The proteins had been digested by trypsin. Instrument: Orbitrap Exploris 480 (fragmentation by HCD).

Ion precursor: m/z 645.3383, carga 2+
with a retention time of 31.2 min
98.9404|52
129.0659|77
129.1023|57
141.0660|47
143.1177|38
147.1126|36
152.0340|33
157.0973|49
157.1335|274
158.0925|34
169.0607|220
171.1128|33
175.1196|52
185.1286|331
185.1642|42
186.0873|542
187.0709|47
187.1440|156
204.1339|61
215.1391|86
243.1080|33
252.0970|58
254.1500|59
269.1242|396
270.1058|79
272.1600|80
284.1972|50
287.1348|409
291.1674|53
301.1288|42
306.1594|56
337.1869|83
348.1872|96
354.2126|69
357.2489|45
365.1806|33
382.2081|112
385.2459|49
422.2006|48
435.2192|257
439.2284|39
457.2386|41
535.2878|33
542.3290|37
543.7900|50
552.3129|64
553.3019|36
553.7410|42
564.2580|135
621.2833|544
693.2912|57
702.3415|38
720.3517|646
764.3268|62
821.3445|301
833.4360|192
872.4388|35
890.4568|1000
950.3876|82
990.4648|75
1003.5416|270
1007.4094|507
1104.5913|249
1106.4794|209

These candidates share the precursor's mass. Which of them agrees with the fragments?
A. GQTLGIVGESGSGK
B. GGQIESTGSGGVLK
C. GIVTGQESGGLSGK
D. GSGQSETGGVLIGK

A.

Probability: 99%
Ion assignments:
mz,ion
129.1023,y1-H2O
143.1177,int. LG-CO
147.1126,y1
157.0973,int. VG
158.0925,a2
169.0607,b2-NH3
171.1128,int. LG
186.0873,b2
187.0709,int. GE
187.1440,int. TL-CO
204.1339,y2
215.1391,int. TL
254.1500,int. TLG-H2O
269.1242,b3-H2O
270.1058,b3-NH3
272.1600,int. TLG
284.1972,int. LGI
287.1348,b3
291.1674,y3
348.1872,y4
382.2081,b4-H2O
385.2459,int. TLGI
435.2192,y5
439.2284,b5-H2O
457.2386,b5
543.7900,y12-H2O^2
552.3129,b6-H2O
553.3019,b6-NH3
564.2580,y6
621.2833,y7
702.3415,y8-H2O
720.3517,y8
833.4360,y9
872.4388,y10-H2O
890.4568,y10
1003.5416,y11
1104.5913,y12